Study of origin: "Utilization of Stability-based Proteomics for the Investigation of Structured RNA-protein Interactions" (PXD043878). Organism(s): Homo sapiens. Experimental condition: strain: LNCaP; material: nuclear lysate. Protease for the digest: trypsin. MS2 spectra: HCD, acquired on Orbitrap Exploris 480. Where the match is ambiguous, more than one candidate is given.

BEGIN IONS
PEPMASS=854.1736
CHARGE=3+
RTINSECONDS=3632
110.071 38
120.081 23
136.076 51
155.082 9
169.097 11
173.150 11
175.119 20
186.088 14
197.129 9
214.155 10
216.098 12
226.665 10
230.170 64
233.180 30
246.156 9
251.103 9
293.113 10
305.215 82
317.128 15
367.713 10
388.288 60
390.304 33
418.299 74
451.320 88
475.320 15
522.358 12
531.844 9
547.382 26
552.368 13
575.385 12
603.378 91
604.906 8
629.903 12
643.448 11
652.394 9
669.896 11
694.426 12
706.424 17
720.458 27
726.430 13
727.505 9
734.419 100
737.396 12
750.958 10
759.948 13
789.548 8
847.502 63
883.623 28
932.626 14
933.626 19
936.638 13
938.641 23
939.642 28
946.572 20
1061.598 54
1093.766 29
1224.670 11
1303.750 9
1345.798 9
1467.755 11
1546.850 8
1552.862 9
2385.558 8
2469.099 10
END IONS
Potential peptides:
* [TMTpro]-LGQMIVDYENPLK[TMTpro]K[TMTpro] (0.99)
Share of listed intensity explained: 56%
Cleavages seen: 11 of 13
From protein: Nck-associated protein 1 (NCKAP1, Q9Y2A7)
Species: Homo sapiens
Observed mass: 2559.499 Da
Order not fixed by the main ion series: E9-N10, P11-L12
Fragment matches:
136.076  imm. Y
186.088  int GQ
293.113  int YE
305.215  whole tag
317.128  int GQM
390.304  a1
418.299  b1
451.320  y1
475.320  b2
547.382  y4 2+
575.385  a3
603.378  b3
643.448  int PLK[TMTpro]
706.424  a4
734.419  b4
847.502  b5
883.623  y2
946.572  b6
1061.598  b7
1093.766  y4
1224.670  b8
1467.755  b10